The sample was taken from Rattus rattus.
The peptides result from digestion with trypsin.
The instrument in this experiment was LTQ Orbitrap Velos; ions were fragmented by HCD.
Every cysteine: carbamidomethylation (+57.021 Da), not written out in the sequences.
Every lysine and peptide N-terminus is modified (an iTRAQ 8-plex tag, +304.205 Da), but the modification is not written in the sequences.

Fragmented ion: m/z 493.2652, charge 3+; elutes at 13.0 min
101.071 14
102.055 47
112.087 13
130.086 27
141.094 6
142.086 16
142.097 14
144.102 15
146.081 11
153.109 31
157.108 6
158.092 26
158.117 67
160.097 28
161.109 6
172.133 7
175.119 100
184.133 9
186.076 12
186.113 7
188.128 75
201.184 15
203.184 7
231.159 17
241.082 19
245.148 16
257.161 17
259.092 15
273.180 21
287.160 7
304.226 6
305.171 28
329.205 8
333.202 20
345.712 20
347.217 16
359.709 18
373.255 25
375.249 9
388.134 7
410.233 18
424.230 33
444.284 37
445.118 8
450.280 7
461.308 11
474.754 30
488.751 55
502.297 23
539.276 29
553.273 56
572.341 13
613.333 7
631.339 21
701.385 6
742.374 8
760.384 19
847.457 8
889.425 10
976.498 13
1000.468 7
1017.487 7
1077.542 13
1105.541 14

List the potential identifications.
RQEEEEVVR
Match probability: 0.99

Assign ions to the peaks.
101.071 imm. Q, 102.055 imm. E, 112.087 imm. R-NH3, 157.108 y1-H2O, 158.092 y1-NH3, 175.119 y1, 231.159 b1(2+), 241.082 int. EE-H2O, 257.161 y2-NH3, 259.092 int. EE, 359.709 b3(2+), 373.255 y3, 388.134 int. EEE, 424.230 b4(2+), 461.308 b1, 488.751 b5(2+), 502.297 y4, 553.273 b6(2+), 572.341 b2-NH3, 613.333 y5-H2O, 631.339 y5, 701.385 b3-NH3, 742.374 y6-H2O, 760.384 y6, 847.457 b4, 889.425 y7, 976.498 b5, 1017.487 y8, 1077.542 a6, 1105.541 b6

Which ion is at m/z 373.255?
Ion y3 is the peak at m/z 373.255: the last 3 residues (VVR), charge 1+.

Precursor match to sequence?
That is an error of -6.9 ppm, since the calculated m/z is 493.2686.

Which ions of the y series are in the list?
y1, y3, y4, y5, y6, y7 and y8.

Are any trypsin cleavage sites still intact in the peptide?
The number of missed sites is 1: after R1.